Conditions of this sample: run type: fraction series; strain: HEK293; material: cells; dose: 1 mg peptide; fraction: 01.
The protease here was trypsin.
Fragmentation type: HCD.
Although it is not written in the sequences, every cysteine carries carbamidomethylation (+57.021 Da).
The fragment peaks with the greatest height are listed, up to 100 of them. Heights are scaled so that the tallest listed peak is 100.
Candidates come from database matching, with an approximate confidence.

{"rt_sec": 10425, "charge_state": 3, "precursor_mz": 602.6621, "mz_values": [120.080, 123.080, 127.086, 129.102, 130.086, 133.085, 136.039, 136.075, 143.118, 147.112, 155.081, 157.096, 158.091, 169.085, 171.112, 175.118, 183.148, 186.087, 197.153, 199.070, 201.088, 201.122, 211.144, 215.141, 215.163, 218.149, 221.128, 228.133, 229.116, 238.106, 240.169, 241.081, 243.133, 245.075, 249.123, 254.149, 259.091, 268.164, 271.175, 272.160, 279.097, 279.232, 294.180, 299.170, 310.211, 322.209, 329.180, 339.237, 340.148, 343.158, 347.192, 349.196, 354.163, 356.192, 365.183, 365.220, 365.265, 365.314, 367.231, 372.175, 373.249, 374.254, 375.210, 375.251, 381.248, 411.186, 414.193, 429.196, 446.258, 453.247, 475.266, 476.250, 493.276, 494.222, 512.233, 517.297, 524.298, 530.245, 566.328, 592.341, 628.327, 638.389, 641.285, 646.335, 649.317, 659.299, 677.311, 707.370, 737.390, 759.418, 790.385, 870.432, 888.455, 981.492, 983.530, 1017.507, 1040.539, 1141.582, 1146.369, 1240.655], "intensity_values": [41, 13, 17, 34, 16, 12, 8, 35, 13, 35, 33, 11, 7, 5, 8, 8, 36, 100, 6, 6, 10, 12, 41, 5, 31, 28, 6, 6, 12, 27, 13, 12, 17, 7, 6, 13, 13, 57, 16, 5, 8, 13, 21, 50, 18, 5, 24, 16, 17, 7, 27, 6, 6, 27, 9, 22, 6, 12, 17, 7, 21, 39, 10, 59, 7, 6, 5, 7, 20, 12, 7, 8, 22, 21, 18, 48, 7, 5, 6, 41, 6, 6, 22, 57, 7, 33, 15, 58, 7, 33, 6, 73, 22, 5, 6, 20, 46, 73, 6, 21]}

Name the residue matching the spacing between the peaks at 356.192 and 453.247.
Observed difference: 97.055. Matching residue: proline (P). Residue mass: 97.053.

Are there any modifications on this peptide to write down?
Yes: carbamylation on the N-terminus.

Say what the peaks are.
mz,ion
147.112,y1+
294.180,y2+
365.220,y3+
493.276,y4+
592.341,y5+
707.370,y6+
870.432,y7+
1040.539,y9+
1141.582,y10+
1240.655,y11+
186.087,b2+
299.170,b3+
356.192,b4+
453.247,b5+
566.328,b6+
129.102,y1-H2O+
130.086,y1-NH3+
475.266,y4-H2O+
476.250,y4-NH3+
158.091,a2+
271.175,a3+
254.149,internal-TGL-H2O
268.164,internal-LGP
272.160,internal-TGL
310.211,internal-PLV
343.158,internal-DVQ
367.231,internal-GPLV
381.248,internal-LGPL
120.080,imm F
136.075,imm Y

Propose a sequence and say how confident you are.
(carb)-AALGPLVTGLYDVQAFK
Posterior probability: 0.99

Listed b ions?
b2, b3, b4, b5 and b6.